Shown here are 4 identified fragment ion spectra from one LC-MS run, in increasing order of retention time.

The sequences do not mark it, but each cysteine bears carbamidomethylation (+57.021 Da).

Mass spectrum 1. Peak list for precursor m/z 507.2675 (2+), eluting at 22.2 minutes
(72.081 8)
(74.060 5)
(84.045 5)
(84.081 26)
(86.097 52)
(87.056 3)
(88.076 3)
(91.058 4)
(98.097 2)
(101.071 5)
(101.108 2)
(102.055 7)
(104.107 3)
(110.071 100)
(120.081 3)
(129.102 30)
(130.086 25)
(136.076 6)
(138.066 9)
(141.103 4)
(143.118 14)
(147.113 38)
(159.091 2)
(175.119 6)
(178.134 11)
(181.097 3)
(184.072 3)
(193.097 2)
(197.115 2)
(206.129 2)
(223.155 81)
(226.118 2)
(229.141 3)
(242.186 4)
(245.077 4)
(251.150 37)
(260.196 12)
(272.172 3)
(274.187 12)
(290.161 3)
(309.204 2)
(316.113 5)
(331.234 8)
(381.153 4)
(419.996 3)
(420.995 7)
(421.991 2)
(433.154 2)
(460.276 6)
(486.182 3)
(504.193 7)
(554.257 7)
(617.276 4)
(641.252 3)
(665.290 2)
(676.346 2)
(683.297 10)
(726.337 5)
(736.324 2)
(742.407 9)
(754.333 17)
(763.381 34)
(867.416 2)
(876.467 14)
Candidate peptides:
* HISTDEALK [0.99]
Explained intensity: 77% | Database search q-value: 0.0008 | Stretches of unproven order: T4-D5
Fragment annotation:
  110.071 imm H
  223.155 a2
  86.097 imm L/I
  147.113 y1
  251.150 b2
  763.381 y7
  129.102 y1-H2O
  84.081 imm K-NH3
  130.086 y1-NH3
  754.333 b7
  876.467 y8
  260.196 y2
  683.297 b6
  331.234 y3
  554.257 b5
  102.055 imm E
  460.276 y4
  84.045 imm E-H2O
  74.060 imm T
  726.337 a7
  316.113 DEA internal
  242.186 y2-H2O
  245.077 DE internal
  867.416 b8
  433.154 STDE internal
  665.290 b6-H2O
  736.324 b7-H2O
  676.346 y6
  101.108 imm K

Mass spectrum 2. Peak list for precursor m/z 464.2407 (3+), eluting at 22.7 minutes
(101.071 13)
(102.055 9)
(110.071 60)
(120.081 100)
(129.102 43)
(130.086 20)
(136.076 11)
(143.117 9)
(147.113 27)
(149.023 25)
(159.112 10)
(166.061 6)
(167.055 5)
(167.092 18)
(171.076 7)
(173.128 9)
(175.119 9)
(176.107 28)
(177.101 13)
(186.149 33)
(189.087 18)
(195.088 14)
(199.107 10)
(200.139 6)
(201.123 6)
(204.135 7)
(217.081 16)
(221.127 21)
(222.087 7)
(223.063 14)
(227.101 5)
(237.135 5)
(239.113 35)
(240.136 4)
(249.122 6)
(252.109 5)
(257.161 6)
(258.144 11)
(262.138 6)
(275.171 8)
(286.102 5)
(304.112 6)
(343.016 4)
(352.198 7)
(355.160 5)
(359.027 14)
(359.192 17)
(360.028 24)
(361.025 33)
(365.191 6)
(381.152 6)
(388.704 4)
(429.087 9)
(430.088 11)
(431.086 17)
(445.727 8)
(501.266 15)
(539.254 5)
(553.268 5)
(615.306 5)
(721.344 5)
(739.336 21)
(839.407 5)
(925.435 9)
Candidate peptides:
* THLSLSHNPEQK [0.99]
Explained intensity: 30% | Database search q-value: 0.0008 | Stretches of unproven order: T1-H2, S4-H7, P9-E10
Fragment annotation:
  110.071 imm H
  129.102 y1-H2O
  239.113 b2
  147.113 y1
  130.086 y1-NH3
  501.266 y4
  101.071 imm Q
  258.144 y2-NH3
  102.055 imm E
  275.171 y2
  445.727 b8++
  352.198 b3
  257.161 y2-H2O
  615.306 y5
  355.160 PEQ internal
  388.704 b7++

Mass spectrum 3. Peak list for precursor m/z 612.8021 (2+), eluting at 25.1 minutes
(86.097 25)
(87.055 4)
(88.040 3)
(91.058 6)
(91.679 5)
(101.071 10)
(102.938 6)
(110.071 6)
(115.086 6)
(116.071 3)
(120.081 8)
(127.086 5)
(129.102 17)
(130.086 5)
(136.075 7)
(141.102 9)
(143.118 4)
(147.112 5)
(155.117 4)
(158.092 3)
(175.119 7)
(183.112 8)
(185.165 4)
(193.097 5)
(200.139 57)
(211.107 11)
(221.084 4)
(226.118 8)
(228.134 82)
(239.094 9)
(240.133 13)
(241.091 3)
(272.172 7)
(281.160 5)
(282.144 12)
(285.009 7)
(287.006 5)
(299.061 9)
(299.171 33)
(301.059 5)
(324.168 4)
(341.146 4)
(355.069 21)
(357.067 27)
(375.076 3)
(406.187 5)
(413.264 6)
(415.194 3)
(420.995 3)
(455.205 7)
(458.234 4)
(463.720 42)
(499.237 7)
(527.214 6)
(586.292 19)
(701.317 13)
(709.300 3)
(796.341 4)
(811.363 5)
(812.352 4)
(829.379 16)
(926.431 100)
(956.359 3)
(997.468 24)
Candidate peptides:
* NLAPQDQGERP [0.99]
Explained intensity: 67% | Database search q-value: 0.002 | Stretches of unproven order: N1-L2, G8-E9
Fragment annotation:
  926.431 y8
  228.134 b2
  200.139 a2
  463.720 y8++
  299.171 b3
  86.097 imm L/I
  997.468 y9
  586.292 y5
  829.379 y7
  701.317 y6
  282.144 b3-NH3
  211.107 b2-NH3
  101.071 imm Q
  226.118 PQ internal
  272.172 y2
  499.237 y9++
  455.205 y8-NH3++
  406.187 y7-H2O++
  811.363 y7-H2O
  281.160 b3-H2O
  458.234 y4
  812.352 y7-NH3
  341.146 PQD internal
  87.055 a1
  415.194 y7++
  116.071 y1
  88.040 imm D

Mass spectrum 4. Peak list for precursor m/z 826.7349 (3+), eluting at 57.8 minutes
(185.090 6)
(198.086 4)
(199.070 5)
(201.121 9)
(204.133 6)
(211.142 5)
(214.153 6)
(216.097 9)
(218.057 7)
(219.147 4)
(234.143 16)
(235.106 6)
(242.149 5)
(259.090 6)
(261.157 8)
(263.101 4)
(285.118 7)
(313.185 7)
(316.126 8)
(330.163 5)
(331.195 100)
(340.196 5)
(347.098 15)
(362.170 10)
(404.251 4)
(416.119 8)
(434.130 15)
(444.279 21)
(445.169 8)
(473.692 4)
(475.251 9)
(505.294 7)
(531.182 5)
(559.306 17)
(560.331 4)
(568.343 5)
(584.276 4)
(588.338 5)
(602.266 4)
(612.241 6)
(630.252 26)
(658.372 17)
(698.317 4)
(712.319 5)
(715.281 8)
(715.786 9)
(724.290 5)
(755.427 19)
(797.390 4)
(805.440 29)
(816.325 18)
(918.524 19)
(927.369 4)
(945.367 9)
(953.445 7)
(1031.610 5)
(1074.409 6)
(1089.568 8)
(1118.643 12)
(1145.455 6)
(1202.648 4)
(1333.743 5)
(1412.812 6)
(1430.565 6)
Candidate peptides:
* CGESPVWEEASQSLLFVDIPSK [0.99]
Explained intensity: 73% | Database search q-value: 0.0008 | Stretches of unproven order: C1-G2, S11-Q12, S21-K22
Fragment annotation:
  331.195 y3
  805.440 y7
  630.252 b6
  444.279 y4
  918.524 y8
  816.325 b7
  658.372 y6
  559.306 y5
  234.143 y2
  434.130 b4
  347.098 b3
  1118.643 y10
  362.170 FVD internal
  475.251 LFVD internal
  945.367 b8
  201.121 SL internal
  216.097 SQ internal
  445.169 WEE internal
  416.119 b4-H2O
  316.126 WE internal
  261.157 LF internal
  218.057 b2
  313.185 y3-H2O
  1074.409 b9
  185.090 SP internal
  612.241 b6-H2O
  1145.455 b10
  1430.565 b13-NH3
  259.090 EE internal
  531.182 b5
  1031.610 y9
  1333.743 y12
  211.142 IP internal
  198.086 SQ-H2O internal
  927.369 b8-H2O

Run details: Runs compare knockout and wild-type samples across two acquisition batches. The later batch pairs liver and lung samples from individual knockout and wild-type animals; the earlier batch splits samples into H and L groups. The sample: genotype: wild type; material: liver. Proteolytic enzyme: trypsin. Fragmentation technique: HCD.